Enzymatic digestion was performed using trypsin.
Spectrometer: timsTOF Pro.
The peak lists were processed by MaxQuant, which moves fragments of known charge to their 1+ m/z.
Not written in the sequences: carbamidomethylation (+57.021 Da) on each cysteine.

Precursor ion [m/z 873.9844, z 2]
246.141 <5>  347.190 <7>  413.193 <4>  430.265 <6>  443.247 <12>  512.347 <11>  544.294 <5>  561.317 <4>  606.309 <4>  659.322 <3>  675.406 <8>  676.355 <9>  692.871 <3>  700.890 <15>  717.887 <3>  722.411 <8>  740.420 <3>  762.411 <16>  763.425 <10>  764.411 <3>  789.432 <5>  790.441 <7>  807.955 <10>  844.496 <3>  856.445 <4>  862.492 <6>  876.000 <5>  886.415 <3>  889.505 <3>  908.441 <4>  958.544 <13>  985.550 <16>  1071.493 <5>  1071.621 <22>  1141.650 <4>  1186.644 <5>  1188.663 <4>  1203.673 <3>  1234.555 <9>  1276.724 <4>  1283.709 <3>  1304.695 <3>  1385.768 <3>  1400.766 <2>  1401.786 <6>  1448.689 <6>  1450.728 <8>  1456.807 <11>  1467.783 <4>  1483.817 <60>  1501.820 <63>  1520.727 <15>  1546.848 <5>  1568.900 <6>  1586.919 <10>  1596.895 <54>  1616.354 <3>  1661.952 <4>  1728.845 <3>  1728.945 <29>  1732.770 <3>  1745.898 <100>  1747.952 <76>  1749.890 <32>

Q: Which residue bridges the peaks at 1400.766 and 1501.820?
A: For a gap of 101.054, the match is threonine (T), with residue mass 101.048.

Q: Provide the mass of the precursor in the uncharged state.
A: Taking the proton mass 1.00728 off the m/z and then multiplying by 2 gives 1745.954 Da.

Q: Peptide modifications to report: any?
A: Yes - hydroxyisobutyrylation on K11.

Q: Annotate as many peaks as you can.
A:
246.141	y2
347.190	y3
443.247	b4
544.294	y4-NH3
561.317	y4
606.309	b5
659.322	y5-NH3
676.355	y5
700.890	b11^2+
740.420	internal PVIDK[hydroxyisobutyryl]T
762.411	b6
789.432	y6
807.955	b13^2+
958.544	b8
985.550	y8
1071.621	b9
1141.650	y9
1186.644	b10
1400.766	b11
1483.817	b12-H2O
1501.820	b12
1546.848	y12
1596.895	b13-H2O

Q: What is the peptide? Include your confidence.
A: VTLEYRPVIDK[hydroxyisobutyryl]TLN (0.90)